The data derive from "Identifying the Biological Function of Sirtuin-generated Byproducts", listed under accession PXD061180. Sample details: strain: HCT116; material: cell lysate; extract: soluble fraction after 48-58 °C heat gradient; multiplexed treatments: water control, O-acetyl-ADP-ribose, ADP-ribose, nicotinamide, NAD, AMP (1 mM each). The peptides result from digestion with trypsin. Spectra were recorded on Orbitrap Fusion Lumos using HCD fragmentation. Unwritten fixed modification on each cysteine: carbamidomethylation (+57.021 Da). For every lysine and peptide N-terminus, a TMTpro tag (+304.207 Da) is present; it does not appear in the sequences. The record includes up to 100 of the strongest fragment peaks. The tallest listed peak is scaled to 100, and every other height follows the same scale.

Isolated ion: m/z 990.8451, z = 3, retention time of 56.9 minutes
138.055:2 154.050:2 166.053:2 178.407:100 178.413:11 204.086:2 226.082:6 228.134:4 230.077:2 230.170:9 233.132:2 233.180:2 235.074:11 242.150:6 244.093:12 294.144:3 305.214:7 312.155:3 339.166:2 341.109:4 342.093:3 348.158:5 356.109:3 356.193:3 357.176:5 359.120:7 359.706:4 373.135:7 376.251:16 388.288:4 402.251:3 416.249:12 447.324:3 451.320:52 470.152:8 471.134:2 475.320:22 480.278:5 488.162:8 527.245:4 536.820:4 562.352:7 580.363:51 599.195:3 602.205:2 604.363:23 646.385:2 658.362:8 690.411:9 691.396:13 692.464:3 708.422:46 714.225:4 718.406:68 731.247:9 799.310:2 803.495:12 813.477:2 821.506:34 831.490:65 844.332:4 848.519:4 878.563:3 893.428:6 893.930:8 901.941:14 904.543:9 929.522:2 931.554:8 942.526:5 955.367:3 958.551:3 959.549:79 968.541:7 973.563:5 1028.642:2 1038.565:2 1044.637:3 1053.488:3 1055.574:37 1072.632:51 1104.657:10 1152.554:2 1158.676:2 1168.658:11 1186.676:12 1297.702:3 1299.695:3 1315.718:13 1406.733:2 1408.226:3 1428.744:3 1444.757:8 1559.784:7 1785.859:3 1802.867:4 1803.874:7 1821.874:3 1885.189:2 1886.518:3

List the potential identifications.
AVENIQINEEDNEISM[Oxidation]LQEK (prob. 99%)

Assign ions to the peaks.
451.320 → y1
580.363 → y2
708.422 → y3
821.506 → y4
968.541 → y5
1055.574 → y6
1168.658 → y7
1297.702 → y8
376.251 → b1
475.320 → b2
604.363 → b3
718.406 → b4
831.490 → b5
959.549 → b6
1072.632 → b7
1186.676 → b8
1315.718 → b9
1444.757 → b10
1559.784 → b11
1802.867 → b13
562.352 → y2-18
690.411 → y3-18
691.396 → y3-17
803.495 → y4-18
402.251 → y4-18(2+)
904.543 → y5-64
1104.657 → y7-64
813.477 → b5-18
942.526 → b6-17
1785.859 → b13-17
447.324 → a2
931.554 → a6
1044.637 → a7
1158.676 → a8
226.082 → int(EN-18)
228.134 → int(NI)
230.077 → int(DN)
235.074 → int(SM[Oxidation])
242.150 → int(IQ)
244.093 → int(EN)
339.166 → int(ENI-18)
341.109 → int(EDN-18)
348.158 → int(ISM[Oxidation])
356.193 → int(NIQ)
357.176 → int(ENI)
359.120 → int(EDN)
373.135 → int(NEE)
488.162 → int(NEED)
305.214 → whole tag
1803.874 → b13 13C

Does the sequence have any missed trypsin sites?
Zero.

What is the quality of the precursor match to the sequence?
The deviation from the calculated m/z of 990.8456 is -0.5 ppm.